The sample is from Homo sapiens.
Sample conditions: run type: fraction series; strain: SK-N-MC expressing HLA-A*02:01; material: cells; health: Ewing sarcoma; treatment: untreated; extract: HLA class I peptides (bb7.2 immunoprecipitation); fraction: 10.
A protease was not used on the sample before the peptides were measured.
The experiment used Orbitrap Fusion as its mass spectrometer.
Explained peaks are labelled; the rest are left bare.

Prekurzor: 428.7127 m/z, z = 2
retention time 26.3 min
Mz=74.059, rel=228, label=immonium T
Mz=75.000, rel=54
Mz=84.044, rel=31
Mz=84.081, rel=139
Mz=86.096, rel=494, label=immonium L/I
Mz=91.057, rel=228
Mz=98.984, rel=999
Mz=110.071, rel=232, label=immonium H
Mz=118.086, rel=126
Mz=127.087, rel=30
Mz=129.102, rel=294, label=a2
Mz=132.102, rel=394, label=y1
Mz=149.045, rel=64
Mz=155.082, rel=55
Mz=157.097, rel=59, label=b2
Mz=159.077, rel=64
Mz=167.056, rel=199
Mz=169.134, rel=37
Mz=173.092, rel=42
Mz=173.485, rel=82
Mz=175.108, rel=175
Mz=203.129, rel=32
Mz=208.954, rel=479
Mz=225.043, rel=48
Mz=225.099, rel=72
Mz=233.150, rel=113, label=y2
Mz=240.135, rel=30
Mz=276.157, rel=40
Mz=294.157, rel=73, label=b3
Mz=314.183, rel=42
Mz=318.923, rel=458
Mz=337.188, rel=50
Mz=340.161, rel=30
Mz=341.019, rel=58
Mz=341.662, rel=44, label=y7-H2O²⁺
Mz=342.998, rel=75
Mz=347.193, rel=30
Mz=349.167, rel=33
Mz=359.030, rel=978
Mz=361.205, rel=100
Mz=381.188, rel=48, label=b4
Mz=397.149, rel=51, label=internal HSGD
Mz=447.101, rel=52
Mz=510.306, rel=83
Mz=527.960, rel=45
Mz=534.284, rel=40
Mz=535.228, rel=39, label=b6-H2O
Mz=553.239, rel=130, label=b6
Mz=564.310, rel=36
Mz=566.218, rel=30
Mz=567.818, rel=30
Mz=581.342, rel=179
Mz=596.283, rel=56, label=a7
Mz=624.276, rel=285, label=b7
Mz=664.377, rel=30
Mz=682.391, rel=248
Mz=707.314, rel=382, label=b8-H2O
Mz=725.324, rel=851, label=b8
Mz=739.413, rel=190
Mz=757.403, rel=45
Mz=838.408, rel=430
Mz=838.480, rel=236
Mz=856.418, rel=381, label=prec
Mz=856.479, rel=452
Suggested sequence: GVHSGDATL
P(correct): 0.99
Other contenders: none
Formula: C35H57N11O14 | Theoretical neutral mass: 855.4086 Da | Precursor error: +2.6 ppm | Bonds covered: 6 of 8 | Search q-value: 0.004
Likely interfering peptide: KQGPVATGV, charge 2, m/z 428.75; its peaks: y1 118.086, y2 175.108, y3 276.157, b3 314.183, y4 347.193, b5 510.306, b6 581.342, b7 682.391, b8 739.413